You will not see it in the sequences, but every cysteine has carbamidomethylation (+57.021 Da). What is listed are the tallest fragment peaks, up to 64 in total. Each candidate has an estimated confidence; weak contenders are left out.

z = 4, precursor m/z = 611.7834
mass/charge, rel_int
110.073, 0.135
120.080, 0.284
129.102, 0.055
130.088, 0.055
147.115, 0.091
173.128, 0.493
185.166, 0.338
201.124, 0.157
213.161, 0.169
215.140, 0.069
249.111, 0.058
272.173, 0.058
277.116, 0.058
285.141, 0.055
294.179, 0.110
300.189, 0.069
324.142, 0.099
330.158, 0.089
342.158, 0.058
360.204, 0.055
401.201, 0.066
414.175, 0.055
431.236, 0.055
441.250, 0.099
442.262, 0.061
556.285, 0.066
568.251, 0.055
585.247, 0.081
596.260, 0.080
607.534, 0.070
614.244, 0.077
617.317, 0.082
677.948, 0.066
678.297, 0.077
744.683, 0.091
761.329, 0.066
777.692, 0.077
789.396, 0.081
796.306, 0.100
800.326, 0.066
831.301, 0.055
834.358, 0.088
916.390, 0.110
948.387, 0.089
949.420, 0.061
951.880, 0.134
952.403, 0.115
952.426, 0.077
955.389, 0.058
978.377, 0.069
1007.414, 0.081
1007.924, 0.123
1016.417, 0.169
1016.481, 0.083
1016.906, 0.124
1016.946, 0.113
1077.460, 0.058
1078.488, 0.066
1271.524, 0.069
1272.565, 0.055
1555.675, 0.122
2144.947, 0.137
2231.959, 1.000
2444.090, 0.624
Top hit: IVSIEAFEHFGHENYDDFFK
Est. probability: 99%
Mods: none; Formula: C115H154N26O34; Error: -3.1 ppm; Bond coverage: 15 of 19; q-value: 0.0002; Observed mass: 2443.104 Da; Order taken from the database: F7-E8, H9-F10, G11-H12, Y15-D16
Interpreted peaks: {"imm. H": 110.073, "imm. F": 120.080, "y1-H2O": 129.102, "y1-NH3": 130.088, "y1": 147.115, "SI-CO internal": 173.128, "a2": 185.166, "SI internal": 201.124, "b2": 213.161, "FE internal": 277.116, "y2": 294.179, "b3": 300.189, "HFG internal": 342.158, "SIEA internal": 401.201, "FEH internal": 414.175, "y3": 441.250, "y3 isotope": 442.262, "y4": 556.285, "precursor-NH3++++": 607.534, "y16+++": 677.948, "y18+++": 744.683, "y19+++": 777.692, "y6": 834.358, "y14++": 916.390, "y7": 948.387, "y15++": 951.880, "y16-H2O++": 1007.414, "y16-NH3++": 1007.924, "y16++": 1016.417, "y16++ isotope": 1016.906, "y8": 1077.460, "y10": 1271.524, "y12": 1555.675, "y17": 2144.947, "y18": 2231.959}

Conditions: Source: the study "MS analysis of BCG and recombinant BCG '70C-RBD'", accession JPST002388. Proteolytic enzyme: trypsin. Instrument = TripleTOF 5600.